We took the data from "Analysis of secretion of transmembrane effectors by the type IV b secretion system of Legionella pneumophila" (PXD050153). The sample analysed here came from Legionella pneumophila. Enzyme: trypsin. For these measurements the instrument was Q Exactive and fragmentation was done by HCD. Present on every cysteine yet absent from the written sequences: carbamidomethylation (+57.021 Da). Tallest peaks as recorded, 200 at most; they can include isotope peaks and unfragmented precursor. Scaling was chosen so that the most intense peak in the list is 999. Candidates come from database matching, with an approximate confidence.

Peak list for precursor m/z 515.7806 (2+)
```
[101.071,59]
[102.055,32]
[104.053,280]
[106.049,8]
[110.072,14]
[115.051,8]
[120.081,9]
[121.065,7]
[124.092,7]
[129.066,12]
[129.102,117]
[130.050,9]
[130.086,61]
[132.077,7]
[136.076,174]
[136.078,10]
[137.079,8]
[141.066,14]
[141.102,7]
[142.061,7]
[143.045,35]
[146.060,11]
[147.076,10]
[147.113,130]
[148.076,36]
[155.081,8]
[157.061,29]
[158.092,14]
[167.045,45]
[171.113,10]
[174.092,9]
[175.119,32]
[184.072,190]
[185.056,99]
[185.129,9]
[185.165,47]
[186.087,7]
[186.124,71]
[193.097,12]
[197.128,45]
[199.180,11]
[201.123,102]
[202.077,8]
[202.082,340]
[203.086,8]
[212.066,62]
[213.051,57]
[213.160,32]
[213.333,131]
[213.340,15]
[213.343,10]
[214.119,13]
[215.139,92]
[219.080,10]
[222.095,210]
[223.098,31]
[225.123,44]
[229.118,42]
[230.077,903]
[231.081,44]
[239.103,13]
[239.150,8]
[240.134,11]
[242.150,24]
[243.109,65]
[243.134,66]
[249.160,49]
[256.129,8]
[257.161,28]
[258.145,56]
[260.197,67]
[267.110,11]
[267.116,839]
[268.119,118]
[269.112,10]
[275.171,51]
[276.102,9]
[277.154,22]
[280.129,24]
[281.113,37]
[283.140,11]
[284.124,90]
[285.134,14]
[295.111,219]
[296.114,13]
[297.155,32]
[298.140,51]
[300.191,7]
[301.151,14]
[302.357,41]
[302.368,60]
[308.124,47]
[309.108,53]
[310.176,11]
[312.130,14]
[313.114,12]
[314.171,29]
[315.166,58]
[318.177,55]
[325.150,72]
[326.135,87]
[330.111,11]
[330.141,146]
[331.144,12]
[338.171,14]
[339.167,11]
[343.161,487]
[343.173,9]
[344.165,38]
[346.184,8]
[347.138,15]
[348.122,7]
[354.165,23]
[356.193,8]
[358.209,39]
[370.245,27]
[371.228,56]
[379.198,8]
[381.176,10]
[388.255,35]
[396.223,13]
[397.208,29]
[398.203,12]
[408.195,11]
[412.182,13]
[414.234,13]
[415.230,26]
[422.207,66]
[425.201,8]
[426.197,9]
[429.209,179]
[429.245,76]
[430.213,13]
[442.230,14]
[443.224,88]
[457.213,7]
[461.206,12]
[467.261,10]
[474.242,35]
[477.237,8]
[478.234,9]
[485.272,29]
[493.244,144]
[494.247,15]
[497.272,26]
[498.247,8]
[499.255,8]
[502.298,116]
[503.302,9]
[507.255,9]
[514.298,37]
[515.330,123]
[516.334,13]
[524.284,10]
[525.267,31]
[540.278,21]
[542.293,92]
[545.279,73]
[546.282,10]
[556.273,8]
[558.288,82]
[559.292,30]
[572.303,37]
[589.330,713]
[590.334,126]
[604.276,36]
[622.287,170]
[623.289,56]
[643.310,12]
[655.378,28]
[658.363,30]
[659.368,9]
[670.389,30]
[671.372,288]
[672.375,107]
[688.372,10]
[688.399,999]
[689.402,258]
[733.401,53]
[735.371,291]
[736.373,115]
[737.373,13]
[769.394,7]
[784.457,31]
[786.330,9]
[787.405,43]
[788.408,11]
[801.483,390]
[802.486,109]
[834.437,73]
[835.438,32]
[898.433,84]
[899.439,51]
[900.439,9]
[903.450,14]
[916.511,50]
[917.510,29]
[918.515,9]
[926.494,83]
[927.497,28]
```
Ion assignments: 147.113: y1+ | 260.197: y2+ | 388.255: y3+ | 502.298: y4+ | 589.330: y5+ | 688.399: y6+ | 801.483: y7+ | 916.511: y8+ | 230.077: b2+ | 343.161: b3+ | 442.230: b4+ | 643.310: b6+ | 129.102: y1-H2O+ | 130.086: y1-NH3+ | 370.245: y3-H2O+ | 371.228: y3-NH3+ | 485.272: y4-NH3+ | 572.303: y5-NH3+ | 670.389: y6-H2O+ | 671.372: y6-NH3+ | 784.457: y7-NH3+ | 212.066: b2-H2O+ | 213.051: b2-NH3+ | 325.150: b3-H2O+ | 326.135: b3-NH3+ | 425.201: b4-NH3+ | 202.082: a2+ | 315.166: a3+ | 414.234: a4+ | 185.165: internal IV-CO | 201.123: internal DI-CO | 213.160: internal IV | 229.118: internal DI | 242.150: internal QI | 243.109: internal NQ | 283.140: internal VSN-H2O | 300.191: internal IVS | 301.151: internal VSN | 312.130: internal SNQ-H2O | 330.141: internal SNQ | 356.193: internal NQI | 429.209: internal VSNQ | 443.224: internal SNQI | 101.071: Imm-Q | 203.086: a2+ iso1 | 231.081: b2+ iso1 | 331.144: internal SNQ iso1 | 344.165: b3+ iso1 | 430.213: internal VSNQ iso1 | 503.302: y4+ iso1 | 590.334: y5+ iso1 | 672.375: y6-NH3+ iso1 | 689.402: y6+ iso1 | 802.486: y7+ iso1 | 917.510: y8+ iso1 | 918.515: y8+ iso2
Candidates:
#1 NDIVSNQIK (0.99)
Molecular formula: C43H75N13O16
Calculated mass: 1029.5455 Da
Mass error: +1.1 ppm
Bond coverage: 8 of 8
Precursor neutral mass: 1029.547 Da
Stretches of unproven order: none